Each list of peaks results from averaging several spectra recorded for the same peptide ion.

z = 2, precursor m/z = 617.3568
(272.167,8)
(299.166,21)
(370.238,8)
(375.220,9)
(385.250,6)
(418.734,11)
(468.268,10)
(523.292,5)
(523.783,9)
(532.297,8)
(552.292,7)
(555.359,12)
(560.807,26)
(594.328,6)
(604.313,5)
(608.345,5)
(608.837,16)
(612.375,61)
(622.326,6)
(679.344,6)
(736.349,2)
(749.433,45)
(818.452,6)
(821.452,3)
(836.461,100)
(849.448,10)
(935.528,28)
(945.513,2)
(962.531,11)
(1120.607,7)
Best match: LGQVSHGGLLPR (confidence 99%)
Modifications: none
Cleavages seen: 9 of 11
Peak assignments:
272.167 → y2+
385.250 → y3+
555.359 → y5+
612.375 → y6+
749.433 → y7+
375.220 → y7++
836.461 → y8+
418.734 → y8++
935.528 → y9+
468.268 → y9++
532.297 → y10++
1120.607 → y11+
560.807 → y11++
299.166 → b3+
622.326 → b6+
679.344 → b7+
849.448 → b9+
962.531 → b10+
818.452 → y8-H2O+
523.292 → y10-H2O++
523.783 → y10-NH3++
552.292 → y11-NH3++
604.313 → b6-H2O+
945.513 → b10-NH3+
594.328 → a6+
821.452 → a9+
608.345 → p-H2O++
608.837 → p-NH3++

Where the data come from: Sample: Zea mays. The spectra were recorded with CID fragmentation.